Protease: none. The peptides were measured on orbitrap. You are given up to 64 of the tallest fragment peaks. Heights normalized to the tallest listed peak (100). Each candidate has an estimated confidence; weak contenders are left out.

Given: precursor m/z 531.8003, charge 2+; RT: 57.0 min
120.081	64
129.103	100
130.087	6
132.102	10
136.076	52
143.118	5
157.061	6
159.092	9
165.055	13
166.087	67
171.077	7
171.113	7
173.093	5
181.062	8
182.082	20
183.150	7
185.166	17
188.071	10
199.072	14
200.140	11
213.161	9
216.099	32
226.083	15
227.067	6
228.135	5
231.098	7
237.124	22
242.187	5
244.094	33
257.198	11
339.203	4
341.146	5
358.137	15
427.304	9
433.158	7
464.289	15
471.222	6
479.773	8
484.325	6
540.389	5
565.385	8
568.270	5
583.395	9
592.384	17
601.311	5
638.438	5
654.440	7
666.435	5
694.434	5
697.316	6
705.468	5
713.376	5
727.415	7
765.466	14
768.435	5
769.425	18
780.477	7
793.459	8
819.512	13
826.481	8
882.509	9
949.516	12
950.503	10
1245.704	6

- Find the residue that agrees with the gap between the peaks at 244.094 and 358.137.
  A residue mass of 114.043, that of asparagine (N), matches the observed gap of 114.043.

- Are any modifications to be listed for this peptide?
  No modification to report.

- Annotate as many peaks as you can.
  Imm-F: 120.081
y1+: 166.087
a2+: 216.099
b2-H2O+: 226.083
b2-NH3+: 227.067
y2+: 237.124
b2+: 244.094
b3+: 358.137
KKVA internal: 427.304
y4+: 464.289
b4+: 471.222
NLKK internal: 484.325
y5+: 592.384
y6+: 705.468
b6+: 727.415
y7+: 819.512
b7+: 826.481

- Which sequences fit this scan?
  NENLKKVAF
How sure: 99%

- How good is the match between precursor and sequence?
  Error -0.8 ppm vs. calculated m/z 531.8007.

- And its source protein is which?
  Thyroid receptor-interacting protein 11 (TRIP11, Q15643), residues 665 to 673.